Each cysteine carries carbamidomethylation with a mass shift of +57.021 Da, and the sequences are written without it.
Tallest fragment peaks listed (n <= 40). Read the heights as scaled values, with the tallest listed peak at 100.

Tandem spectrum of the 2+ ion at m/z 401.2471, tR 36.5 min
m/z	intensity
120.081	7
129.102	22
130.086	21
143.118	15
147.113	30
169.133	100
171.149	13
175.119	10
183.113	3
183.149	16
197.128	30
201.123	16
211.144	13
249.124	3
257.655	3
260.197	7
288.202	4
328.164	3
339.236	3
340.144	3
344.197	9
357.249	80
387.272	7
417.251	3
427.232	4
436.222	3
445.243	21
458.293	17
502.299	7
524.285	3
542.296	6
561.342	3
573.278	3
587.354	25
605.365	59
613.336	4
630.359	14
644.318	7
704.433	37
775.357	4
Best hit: PVFTPIK
ID confidence: 0.99
Elemental formula: C40H64N8O9; Calculated mass: 800.4796 Da; Share of listed intensity explained: 81%; Bond coverage: 6 of 6; Measured neutral mass: 800.480 Da
Peak annotations:
imm. F 120.08
y(1)-18 129.10
y(1)-17 130.09
y(1) 147.11
a(2) 169.13
int. PI-28 183.15
b(2) 197.13
int. PI 211.14
int. FT 249.12
y(2) 260.20
y(3)-18 339.24
b(3) 344.20
y(3) 357.25
a(4) 417.25
b(4)-18 427.23
b(4) 445.24
y(4) 458.29
b(5)-18 524.29
b(5) 542.30
y(5)-18 587.35
y(5) 605.37
y(6) 704.43

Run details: The sample analysed here came from Homo sapiens. Fragmentation was carried out by HCD.